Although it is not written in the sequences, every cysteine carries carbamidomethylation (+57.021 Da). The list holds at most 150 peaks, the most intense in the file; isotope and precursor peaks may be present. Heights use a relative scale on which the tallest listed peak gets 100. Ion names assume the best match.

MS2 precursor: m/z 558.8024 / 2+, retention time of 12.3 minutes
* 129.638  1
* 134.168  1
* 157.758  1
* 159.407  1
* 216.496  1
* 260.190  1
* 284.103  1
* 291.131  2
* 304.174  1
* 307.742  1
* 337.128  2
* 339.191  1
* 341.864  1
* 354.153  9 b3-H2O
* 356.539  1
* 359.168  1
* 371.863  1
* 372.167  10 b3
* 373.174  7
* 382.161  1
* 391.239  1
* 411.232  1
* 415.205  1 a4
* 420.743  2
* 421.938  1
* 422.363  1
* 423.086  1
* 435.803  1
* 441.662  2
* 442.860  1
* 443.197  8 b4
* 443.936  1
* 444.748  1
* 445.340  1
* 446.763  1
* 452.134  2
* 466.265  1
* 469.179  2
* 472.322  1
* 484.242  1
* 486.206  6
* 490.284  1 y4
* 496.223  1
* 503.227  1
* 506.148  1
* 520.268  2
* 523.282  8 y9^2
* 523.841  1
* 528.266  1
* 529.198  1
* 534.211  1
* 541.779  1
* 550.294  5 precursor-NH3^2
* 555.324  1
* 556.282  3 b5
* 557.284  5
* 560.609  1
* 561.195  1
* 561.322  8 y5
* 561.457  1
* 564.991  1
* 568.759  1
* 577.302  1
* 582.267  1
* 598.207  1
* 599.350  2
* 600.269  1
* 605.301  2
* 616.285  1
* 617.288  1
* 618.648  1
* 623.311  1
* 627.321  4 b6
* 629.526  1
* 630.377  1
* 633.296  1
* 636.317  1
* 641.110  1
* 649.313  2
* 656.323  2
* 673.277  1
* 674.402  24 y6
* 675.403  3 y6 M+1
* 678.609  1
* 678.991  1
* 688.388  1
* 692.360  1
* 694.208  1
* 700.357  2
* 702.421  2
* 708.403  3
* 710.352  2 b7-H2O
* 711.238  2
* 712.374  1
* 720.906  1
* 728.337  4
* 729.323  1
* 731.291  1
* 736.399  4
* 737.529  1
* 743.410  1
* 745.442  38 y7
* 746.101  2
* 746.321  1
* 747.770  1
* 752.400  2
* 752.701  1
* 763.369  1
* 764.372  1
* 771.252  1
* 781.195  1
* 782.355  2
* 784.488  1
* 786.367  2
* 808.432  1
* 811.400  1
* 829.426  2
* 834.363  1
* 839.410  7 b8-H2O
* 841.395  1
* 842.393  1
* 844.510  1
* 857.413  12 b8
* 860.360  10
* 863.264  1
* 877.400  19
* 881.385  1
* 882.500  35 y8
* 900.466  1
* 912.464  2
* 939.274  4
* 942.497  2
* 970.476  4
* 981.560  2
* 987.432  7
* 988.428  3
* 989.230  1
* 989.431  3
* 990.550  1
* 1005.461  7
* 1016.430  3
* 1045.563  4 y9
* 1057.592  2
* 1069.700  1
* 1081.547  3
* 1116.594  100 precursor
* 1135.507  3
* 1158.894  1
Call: AYHAIATELK - almost certain, 99%
Mass error: -6.5 ppm | Intensity explained: 59% | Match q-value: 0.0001 | From protein: Aspartate--tRNA ligase, cytoplasmic (PDIGIT_LOCUS4594, A0A9W4XK82) | Taxon: Periconia digitata | Measured neutral mass: 1115.590 Da

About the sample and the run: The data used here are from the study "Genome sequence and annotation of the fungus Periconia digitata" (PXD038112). The specimen is from Periconia digitata. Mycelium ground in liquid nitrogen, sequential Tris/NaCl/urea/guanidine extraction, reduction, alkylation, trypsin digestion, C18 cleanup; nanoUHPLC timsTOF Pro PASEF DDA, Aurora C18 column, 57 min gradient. Conditions of this sample: strain: Y3 (CNCM I-4278); material: mycelium. Enzyme used for proteolysis: trypsin. Run on timsTOF Pro.